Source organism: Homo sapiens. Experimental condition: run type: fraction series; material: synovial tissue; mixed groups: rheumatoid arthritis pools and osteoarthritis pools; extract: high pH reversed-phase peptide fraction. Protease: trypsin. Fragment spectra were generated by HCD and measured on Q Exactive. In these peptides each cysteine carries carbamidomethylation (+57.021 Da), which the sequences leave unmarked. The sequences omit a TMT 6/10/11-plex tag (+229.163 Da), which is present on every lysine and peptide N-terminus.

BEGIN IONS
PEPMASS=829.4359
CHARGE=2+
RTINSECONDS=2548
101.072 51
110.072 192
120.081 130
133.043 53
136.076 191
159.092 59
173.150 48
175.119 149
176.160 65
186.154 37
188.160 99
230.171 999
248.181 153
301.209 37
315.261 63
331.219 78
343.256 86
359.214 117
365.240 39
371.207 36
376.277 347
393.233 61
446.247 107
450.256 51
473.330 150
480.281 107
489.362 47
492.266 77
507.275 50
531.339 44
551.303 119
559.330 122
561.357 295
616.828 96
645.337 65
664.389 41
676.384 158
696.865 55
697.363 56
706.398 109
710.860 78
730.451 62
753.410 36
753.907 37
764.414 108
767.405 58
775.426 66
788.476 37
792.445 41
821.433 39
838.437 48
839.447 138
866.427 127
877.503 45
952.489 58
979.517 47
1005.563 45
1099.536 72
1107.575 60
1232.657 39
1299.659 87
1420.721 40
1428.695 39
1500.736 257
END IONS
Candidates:
#1 ESIFCIQYNVR	99%
PTMs: only the fixed ones
Error: +4.6 ppm
Bonds covered: 8 of 10
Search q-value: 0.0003
Protein match: Myosin-1 (MYH1, P12882)
Protein positions: 813-823
Taxon: Homo sapiens
Measured neutral mass: 1656.857 Da
Stretches of unproven order: Y8-V10
Marked peaks:
| m/z | ion |
|---|---|
| 230.17 | intact tag |
| 136.08 | imm(Y) |
| 175.12 | y1 |
| 120.08 | imm(F) |
| 866.43 | b5 |
| 559.33 | b3 |
| 359.21 | b1 |
| 706.40 | b4 |
| 446.25 | b2 |
| 1299.66 | y10 |
| 331.22 | a1 |
| 1099.54 | y8 |
| 1107.58 | b7 |
| 133.04 | imm(C(cam)) |
| 101.07 | imm(Q) |
| 838.44 | a5 |
| 979.52 | b6 |
| 531.34 | a3 |
| 792.45 | y6 |
| 371.21 | y3-NH3 |